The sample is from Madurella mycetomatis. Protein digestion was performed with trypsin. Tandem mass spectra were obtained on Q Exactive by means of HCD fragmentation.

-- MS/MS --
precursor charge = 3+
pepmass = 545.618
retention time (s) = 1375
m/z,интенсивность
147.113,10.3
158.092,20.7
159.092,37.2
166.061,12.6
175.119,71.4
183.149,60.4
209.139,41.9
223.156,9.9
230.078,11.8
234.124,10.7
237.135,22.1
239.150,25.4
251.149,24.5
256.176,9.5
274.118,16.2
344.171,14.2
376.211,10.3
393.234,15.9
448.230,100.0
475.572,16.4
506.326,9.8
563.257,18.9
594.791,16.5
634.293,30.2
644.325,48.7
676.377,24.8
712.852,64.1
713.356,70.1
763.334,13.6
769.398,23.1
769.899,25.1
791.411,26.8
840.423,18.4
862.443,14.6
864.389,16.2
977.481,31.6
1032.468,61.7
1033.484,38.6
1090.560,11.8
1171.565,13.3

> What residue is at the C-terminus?
R (arginine).

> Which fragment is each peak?
  448.23 y3
  175.12 y1
  713.36 y12^2 13C
  712.85 y12^2
  1032.47 y9
  183.15 a2
  644.33 y11^2
  209.14 internal HV-CO
  159.09 immonium W
  634.29 y5
  769.90 y13^2 13C
  251.15 internal LH
  769.40 y13^2
  237.14 internal HV
  158.09 y1-NH3
  563.26 y4
  594.79 y10^2
  475.57 y12^3
  274.12 internal SW
  864.39 y7
  393.23 internal HVR
  344.17 y2-NH3
  763.33 y6
  223.16 internal LH-CO
  256.18 internal VR

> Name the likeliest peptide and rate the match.
PLHVRPATEADSWR
Confidence: almost certain, 99%